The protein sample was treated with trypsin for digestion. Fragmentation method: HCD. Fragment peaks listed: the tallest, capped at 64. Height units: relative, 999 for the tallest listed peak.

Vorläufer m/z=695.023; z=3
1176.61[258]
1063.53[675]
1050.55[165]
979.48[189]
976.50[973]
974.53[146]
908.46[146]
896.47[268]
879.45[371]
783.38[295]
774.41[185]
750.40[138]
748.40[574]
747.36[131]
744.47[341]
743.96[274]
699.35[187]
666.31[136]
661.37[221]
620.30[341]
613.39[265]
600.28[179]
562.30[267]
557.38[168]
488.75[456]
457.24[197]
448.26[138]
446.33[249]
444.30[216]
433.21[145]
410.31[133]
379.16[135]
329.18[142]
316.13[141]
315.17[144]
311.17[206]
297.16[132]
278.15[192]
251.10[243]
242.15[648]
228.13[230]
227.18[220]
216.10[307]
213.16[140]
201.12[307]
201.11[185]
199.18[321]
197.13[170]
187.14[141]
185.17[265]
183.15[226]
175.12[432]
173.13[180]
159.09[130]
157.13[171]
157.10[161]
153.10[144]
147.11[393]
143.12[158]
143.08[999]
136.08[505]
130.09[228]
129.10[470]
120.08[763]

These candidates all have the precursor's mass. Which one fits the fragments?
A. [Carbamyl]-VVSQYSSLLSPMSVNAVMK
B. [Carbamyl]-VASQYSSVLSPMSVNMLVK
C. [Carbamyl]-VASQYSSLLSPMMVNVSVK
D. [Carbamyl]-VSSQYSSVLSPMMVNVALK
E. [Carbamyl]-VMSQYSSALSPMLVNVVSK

Best fit: A
The matched b and y ions number 16 for A, 2 for B, 3 for C, 2 for D and 2 for E.

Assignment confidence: firm
Identified fragments: 143.08 = b1; 976.50 = y9; 1063.53 = y10; 242.15 = b2; 748.40 = y7; 136.08 = immonium Y; 129.10 = y1-18; 488.75 = y9^2; 147.11 = y1; 879.45 = y8; 620.30 = b5; 199.18 = internal LL-28; 216.10 = internal SQ; 201.12 = internal SL; 562.30 = y5; 1176.61 = y11; 251.10 = internal YS; 130.09 = y1-17; 661.37 = y6; 227.18 = internal LL; 311.17 = b3-18; 457.24 = b4; 278.15 = y2; 173.13 = internal SL-28; 600.28 = internal PMSVNA; 315.17 = internal VSQ; 329.18 = b3; 316.13 = internal SPM; 448.26 = y4; 379.16 = internal SQY; 297.16 = internal VSQ-18